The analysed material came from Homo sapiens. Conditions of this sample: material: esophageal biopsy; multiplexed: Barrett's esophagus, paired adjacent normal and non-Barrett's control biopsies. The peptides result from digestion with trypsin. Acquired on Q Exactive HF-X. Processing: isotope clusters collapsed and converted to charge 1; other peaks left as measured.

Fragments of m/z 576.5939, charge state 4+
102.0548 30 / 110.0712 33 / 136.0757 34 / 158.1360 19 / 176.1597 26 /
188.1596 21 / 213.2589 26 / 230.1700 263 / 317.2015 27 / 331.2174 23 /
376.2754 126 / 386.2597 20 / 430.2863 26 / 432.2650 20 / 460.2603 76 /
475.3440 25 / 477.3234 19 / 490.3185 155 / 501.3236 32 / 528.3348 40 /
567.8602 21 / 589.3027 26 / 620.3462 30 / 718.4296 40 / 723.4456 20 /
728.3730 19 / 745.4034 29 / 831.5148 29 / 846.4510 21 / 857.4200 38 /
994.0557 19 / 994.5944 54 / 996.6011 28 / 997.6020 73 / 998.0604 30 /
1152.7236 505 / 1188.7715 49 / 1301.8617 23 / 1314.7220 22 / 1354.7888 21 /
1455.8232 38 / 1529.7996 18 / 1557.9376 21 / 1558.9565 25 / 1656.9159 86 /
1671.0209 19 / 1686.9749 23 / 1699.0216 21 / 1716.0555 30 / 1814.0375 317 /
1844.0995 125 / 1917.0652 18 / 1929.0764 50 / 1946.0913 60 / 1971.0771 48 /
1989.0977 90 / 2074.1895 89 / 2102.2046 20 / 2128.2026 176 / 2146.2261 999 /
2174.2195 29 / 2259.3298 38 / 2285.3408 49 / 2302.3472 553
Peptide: [TMT6plex]-TEEREQIK[TMT6plex]LLN[Deamidated]NK[TMT6plex]
Confidence in the match: confident
Elemental formula: C92[13C]12H178N23[15N]3O31 | Mass error: -0.0 ppm | Matched intensity: 29% | Protein match: Keratin, type II cytoskeletal 4 (KRT4, P19013) | Protein positions: 135-147 | Species: Homo sapiens | Stretches of unproven order: E5-Q6
Ion assignments:
1814.0375,b11
230.1700,cleaved tag
490.3185,y2
376.2754,y1
1844.0995,y11
460.2603,b2
1188.7715,y6
718.4296,y4
1455.8232,b8-NH3
857.4200,b5-NH3
102.0548,immonium E
831.5148,y5
745.4034,b4
589.3027,b3
1558.9565,y9
331.2174,b1
1301.8617,y7
1699.0216,b10
432.2650,a2
1671.0209,a10
728.3730,b4-NH3